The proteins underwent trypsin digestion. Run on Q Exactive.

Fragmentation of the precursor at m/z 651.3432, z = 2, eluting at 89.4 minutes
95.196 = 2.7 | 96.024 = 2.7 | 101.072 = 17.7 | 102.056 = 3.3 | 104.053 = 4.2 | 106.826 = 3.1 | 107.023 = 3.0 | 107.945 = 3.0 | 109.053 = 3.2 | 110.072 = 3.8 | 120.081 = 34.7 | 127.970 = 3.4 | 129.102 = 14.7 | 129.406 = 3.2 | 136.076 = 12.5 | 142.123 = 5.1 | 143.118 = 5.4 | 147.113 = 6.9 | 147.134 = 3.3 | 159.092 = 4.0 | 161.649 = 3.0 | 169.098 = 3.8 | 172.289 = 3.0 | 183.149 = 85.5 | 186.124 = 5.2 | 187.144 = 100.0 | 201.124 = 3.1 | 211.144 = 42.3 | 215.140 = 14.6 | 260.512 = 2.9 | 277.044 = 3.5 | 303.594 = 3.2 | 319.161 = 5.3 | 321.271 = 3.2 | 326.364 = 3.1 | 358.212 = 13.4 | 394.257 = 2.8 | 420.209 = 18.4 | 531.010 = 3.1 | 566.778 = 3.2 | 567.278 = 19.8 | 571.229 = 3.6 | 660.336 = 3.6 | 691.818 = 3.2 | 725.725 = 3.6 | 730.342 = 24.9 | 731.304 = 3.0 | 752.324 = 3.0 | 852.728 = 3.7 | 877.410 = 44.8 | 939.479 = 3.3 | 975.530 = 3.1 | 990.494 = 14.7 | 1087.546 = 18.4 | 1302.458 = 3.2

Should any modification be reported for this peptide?
No modifications to list.

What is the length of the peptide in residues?
11 residues in total.

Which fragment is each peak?
ion	m/z
y1	147.113
y3	319.161
y4	420.209
y5	567.278
y6	730.342
y7	877.410
y8	990.494
y9	1087.546
b2	215.140
y1-H2O	129.102
a2	187.144
int(IP-CO)	183.149
int(IP)	211.144
int(PLF)	358.212
imm(F)	120.081
imm(Y)	136.076

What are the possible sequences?
TIPLFYFTGDK (confidence 0.99)

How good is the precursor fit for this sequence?
m/z (calc) = 651.3424; error = +1.2 ppm.

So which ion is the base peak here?
The ion a2 gives the peak at m/z 187.144; it corresponds to the first 2 residues (TI), charge 1+, minus CO.

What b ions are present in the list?
b2.

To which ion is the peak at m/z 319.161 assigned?
Assignment for m/z 319.161: y3, i.e. the last 3 residues (GDK), charge 1+.